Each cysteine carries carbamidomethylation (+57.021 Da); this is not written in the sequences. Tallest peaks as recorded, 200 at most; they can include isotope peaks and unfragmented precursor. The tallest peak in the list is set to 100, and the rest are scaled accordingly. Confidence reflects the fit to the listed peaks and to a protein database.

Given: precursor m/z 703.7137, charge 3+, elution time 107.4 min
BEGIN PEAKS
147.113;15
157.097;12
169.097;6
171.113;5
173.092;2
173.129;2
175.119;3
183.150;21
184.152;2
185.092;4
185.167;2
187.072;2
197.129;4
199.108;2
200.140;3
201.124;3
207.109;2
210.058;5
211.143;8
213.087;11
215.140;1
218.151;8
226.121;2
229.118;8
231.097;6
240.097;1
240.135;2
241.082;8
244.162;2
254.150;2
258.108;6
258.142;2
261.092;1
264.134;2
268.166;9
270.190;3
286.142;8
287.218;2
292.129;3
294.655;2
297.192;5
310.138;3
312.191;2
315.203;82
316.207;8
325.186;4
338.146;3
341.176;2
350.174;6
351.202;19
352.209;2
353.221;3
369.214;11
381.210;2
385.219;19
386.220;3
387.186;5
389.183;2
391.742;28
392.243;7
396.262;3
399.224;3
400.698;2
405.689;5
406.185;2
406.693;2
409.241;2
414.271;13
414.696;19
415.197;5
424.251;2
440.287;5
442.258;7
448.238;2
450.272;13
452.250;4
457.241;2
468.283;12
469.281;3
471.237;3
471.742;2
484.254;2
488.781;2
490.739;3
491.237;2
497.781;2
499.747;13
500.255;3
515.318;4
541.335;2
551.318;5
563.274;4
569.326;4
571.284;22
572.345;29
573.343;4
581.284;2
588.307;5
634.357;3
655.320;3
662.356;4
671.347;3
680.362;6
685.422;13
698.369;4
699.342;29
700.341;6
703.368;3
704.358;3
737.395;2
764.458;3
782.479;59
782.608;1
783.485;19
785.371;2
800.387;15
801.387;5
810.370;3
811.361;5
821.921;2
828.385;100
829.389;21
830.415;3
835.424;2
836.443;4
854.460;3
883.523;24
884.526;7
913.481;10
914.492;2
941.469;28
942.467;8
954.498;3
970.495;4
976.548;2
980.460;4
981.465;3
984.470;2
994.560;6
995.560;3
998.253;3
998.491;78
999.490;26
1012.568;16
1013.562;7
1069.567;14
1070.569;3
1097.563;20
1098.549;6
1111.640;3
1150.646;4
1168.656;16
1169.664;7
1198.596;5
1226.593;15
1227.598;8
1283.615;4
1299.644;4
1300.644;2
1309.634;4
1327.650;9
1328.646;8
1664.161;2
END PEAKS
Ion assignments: y1 = 147.113, y2 = 218.151, y3 = 315.203, y4 = 414.271, y5 = 515.318, y6 = 572.345, y7 = 685.422, y8 = 782.479, y8²⁺ = 391.742, y9 = 883.523, y10 = 1012.568, y11 = 1111.640, y12 = 1168.656, b2 = 270.190, b3 = 385.219, b5 = 571.284, b5²⁺ = 286.142, b6 = 699.342, b6²⁺ = 350.174, b7 = 828.385, b7²⁺ = 414.696, b8 = 941.469, b8²⁺ = 471.237, b9 = 998.491, b9²⁺ = 499.747, b10 = 1097.563, b11 = 1226.593, b12 = 1327.650, y2-H2O = 200.140, y2-NH3 = 201.124, y3-H2O = 297.192, y4-H2O = 396.262, y8-H2O = 764.458, y10-H2O = 994.560, y10-H2O²⁺ = 497.781, y12-H2O = 1150.646, b7-H2O = 810.370, b7-NH3 = 811.361, b7-H2O²⁺ = 405.689, b7-NH3²⁺ = 406.185, b9-H2O²⁺ = 490.739, b12-H2O = 1309.634, b12-H2O²⁺ = 655.320, a6 = 671.347, a7 = 800.387, a9 = 970.495, a10 = 1069.567, int(GV) = 157.097, int(PA) = 169.097, int(IG) = 171.113, int(PI-CO) = 183.150, int(GE) = 187.072, int(VP) = 197.129, int(TP) = 199.108, int(PI) = 211.143, int(ET-H2O) = 213.087, int(LD) = 229.118, int(ET) = 231.097, int(EQ-H2O) = 240.097, int(GTV-H2O) = 240.135, int(EQ) = 258.108, int(GTV) = 258.142, int(PIG) = 268.166, int(TPI) = 312.191, int(TPIG) = 369.214, int(GVET) = 387.186, int(EIGV) = 399.224, int(PIGTV) = 468.283, int(PI-CO)+i = 184.152, y3+i = 316.207, b3+i = 386.220, y8²⁺+i = 392.243, b7²⁺+i = 415.197, int(PIGTV)+i = 469.281, b8²⁺+i = 471.742, b9-H2O²⁺+i = 491.237, y6+i = 573.343, b6+i = 700.341, y8+i = 783.485, a7+i = 801.387, b7+i = 829.389, y9+i = 884.526, b8+i = 942.467, y10-H2O+i = 995.560, b9+i = 999.490, y10+i = 1013.562, a10+i = 1070.569, y12+i = 1169.664, b11+i = 1227.598, b12+i = 1328.646
Assignment: RLDGEQEIGVETPIGTVPAK (99%)
PTMs: none | Calculated mass: 2108.1113 Da | Precursor error: +3.8 ppm | Cleavages seen: 17 of 19 | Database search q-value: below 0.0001 | Neutral mass: 2108.119 Da

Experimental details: The study's record names Caenorhabditis elegans and Homo sapiens. Digestion of the proteins employed trypsin. The spectra come from Q Exactive HF, and fragmentation was by HCD.